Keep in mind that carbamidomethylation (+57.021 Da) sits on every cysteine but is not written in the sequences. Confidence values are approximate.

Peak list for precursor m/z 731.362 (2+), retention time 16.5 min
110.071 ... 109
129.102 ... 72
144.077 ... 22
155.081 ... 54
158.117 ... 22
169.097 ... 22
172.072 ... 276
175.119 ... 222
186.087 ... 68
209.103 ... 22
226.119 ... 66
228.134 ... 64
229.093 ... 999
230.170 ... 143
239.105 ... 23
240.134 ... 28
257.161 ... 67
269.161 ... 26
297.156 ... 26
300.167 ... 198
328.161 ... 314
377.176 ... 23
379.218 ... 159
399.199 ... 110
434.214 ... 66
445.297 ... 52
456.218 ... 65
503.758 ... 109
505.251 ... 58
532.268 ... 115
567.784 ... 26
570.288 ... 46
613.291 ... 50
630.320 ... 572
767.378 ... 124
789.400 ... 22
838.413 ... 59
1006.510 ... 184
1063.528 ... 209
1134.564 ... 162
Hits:
- [Carbamyl]-GAGVAGPAAHPGVSDR (0.99)
Elemental formula: C60H96N22O21
Monoisotopic mass: 1460.7120 Da
Cleavages seen: 10 of 15
Protein's organism: Homo sapiens
Peak assignments:
175.119 → y1
377.176 → y3
630.320 → y6
767.378 → y7
838.413 → y8
1006.510 → y10
503.758 → y10^2
1063.528 → y11
532.268 → y11^2
1134.564 → y12
567.784 → y12^2
172.072 → b2
229.093 → b3
328.161 → b4
399.199 → b5
456.218 → b6
613.291 → y6-17
144.077 → a2
300.167 → a4
155.081 → internal-GP
169.097 → internal-PA
209.103 → internal-AH
226.119 → internal-AGP
228.134 → internal-AGV
240.134 → internal-PAA
297.156 → internal-AGPA
110.071 → H immonium

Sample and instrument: The biological material was derived from Homo sapiens. Sample conditions: strain: U1810; material: lung cancer cell line cells; time: 32 h after transfection; method: TMT-10plex, HiRIEF, Q Exactive. Protein cleavage by trypsin. The fragmentation method was HCD.